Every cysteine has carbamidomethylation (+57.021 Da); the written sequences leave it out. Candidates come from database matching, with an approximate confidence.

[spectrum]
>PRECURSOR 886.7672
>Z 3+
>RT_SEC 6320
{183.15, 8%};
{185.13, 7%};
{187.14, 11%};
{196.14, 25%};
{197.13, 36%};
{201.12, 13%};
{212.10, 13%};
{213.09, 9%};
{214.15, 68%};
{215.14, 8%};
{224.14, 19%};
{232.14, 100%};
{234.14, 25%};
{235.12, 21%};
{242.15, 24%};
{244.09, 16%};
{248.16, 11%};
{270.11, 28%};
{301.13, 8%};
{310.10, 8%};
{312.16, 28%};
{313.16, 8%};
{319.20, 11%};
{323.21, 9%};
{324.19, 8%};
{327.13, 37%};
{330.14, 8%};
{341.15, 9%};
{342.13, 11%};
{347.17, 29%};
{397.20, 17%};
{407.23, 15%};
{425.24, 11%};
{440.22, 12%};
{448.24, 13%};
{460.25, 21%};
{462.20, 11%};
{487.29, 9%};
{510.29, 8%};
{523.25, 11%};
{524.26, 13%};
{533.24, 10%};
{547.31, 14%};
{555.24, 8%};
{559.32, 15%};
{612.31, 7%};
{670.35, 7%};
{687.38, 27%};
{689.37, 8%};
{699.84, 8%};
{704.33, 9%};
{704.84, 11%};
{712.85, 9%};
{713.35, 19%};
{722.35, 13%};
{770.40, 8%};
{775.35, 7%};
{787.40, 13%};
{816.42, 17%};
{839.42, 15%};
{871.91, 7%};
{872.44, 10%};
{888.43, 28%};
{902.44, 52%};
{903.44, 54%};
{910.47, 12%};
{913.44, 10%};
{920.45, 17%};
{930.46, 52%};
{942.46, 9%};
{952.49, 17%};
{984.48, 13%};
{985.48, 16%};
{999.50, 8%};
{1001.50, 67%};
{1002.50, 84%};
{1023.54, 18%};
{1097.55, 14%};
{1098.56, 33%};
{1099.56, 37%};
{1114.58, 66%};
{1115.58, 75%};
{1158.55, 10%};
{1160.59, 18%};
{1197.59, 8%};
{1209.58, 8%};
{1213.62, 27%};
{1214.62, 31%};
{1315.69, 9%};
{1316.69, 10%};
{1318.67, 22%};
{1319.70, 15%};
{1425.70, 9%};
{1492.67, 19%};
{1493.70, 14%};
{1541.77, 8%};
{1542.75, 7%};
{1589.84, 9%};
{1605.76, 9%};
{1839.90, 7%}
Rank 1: APGDGYTLFM[Oxidation]GTIGTHAINQSLYSK
Probability: 90%
Other contenders: nothing close
PTMs: oxidation on M10 | Monoisotopic mass: 2657.2796 Da | Error: +0.1 ppm | Explained intensity: 9% | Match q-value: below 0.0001 | Protein match: Extra-cytoplasmic Solute Receptor (bug, Q1LH33) | Residues: 93-117 | Taxon: Cupriavidus metallidurans | Residues whose order the peaks leave open: A1-D4, G5-L8, F9-M10, G11-I13, G14-T15, A17-I18, N19-S21, S24-K25
Annotated peaks: 234.14 [y2], 341.15 [b4], 397.20 [y3], 510.29 [y4], 775.35 [b8], 839.42 [y7], 910.47 [y17-CH4SO(2+)], 942.46 [y17(2+)], 1023.54 [y9], 1160.59 [y10], 1318.67 [y12], 1589.84 [y15]
Probably mixed in: KTGTVNWDPVDQTVLANEQVIDGR/3 at m/z 885.78, with 232.14 [y2], 347.17 [y3], 487.29 [b5], 559.32 [y5], 687.38 [y6], 787.40 [b7], 816.42 [y7], 902.44 [b8], 930.46 [y8], 1001.50 [y9], 1098.56 [b10], 1114.58 [y10]

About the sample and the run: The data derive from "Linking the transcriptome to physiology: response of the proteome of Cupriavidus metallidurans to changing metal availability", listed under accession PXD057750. Origin (species): Cupriavidus metallidurans CH34. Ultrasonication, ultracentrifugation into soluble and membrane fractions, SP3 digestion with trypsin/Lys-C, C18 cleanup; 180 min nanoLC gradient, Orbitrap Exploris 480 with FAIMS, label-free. The sample: medium: Tris-buffered mineral salt medium with sodium gluconate. Proteins were proteolysed with trypsin. Fragment spectra were generated by HCD and measured on Orbitrap Exploris 480.